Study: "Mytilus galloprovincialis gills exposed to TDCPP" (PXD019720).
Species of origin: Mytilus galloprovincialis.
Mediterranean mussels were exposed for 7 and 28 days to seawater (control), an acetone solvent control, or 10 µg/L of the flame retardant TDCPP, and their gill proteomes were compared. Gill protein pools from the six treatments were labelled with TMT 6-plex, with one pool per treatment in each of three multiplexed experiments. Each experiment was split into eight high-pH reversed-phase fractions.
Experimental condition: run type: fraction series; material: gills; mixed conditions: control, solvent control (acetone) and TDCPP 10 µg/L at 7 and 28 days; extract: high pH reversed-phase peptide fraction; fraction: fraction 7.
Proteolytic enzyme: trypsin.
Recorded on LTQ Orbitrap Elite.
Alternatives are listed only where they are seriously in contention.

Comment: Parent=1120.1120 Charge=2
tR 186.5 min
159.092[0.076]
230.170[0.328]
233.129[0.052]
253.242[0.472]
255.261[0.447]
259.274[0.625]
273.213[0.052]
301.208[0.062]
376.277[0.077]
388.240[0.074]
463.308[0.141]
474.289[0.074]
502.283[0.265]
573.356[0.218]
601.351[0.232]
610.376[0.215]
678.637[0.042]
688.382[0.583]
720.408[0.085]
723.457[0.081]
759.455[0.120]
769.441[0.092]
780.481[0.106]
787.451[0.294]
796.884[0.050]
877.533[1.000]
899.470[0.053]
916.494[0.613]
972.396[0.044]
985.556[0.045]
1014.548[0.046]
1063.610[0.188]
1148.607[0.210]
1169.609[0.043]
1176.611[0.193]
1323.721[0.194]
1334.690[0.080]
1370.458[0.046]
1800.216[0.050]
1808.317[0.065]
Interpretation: (tmt)-ASNVSVEPYWPGLFSK(tmt) [0.99]
Modifications: a TMT 6/10/11-plex tag on the N-terminus and a TMT 6/10/11-plex tag on K16; Precursor mass error: +0.2 ppm; Species: Mytilus galloprovincialis; Observed mass: 2238.209 Da
What each peak is: 159.092 [Imm-W] | 230.170 [intact tag] | 273.213 [a1] | 301.208 [b1] | 376.277 [y1] | 388.240 [b2] | 463.308 [y2] | 474.289 [a3] | 502.283 [b3] | 573.356 [a4] | 601.351 [b4] | 610.376 [y3] | 688.382 [b5] | 723.457 [y4] | 759.455 [a6] | 769.441 [b6-H2O] | 780.481 [y5] | 787.451 [b6] | 877.533 [y6] | 899.470 [b7-NH3] | 916.494 [b7] | 1063.610 [y7] | 1176.611 [b9] | 1323.721 [y9]